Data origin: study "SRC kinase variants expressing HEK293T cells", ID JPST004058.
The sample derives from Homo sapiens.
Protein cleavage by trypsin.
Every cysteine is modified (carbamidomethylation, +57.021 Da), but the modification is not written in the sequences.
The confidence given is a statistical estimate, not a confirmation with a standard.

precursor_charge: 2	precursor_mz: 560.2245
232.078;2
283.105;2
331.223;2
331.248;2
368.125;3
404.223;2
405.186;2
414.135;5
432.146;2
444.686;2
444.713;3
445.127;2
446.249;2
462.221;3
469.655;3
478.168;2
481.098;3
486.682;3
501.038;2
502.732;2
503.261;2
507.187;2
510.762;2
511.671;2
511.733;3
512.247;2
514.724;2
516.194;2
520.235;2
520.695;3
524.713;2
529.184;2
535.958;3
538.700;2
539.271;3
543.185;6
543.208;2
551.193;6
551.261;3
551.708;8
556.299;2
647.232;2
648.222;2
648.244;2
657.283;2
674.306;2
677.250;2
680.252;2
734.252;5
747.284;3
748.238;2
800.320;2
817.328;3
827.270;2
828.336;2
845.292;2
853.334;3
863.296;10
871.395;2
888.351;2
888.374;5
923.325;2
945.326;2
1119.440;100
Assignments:
b2: 232.078
y2: 331.223
y6²⁺: 444.686
y3: 446.249
y7-NH3²⁺: 516.194
y7²⁺: 524.713
precursor-NH3²⁺: 551.708
y4-H2O: 556.299
y5-NH3: 800.320
y5: 817.328
y6: 888.374
b7: 945.326
precursor: 1119.440
Proposed sequence: ACAY(+79.97)QDRR
Estimated probability: 0.90
Modified residues: phosphorylation on Y4 | Formula: C41H67N16O17PS | Precursor mass error: +1.4 ppm | Matched intensity: 50% | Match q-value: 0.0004 | Protein match: Abasic site processing protein HMCES (HMCES, Q96FZ2) | Residues: 17-24 | Taxon: Homo sapiens | Stretches of unproven order: Y4-Q5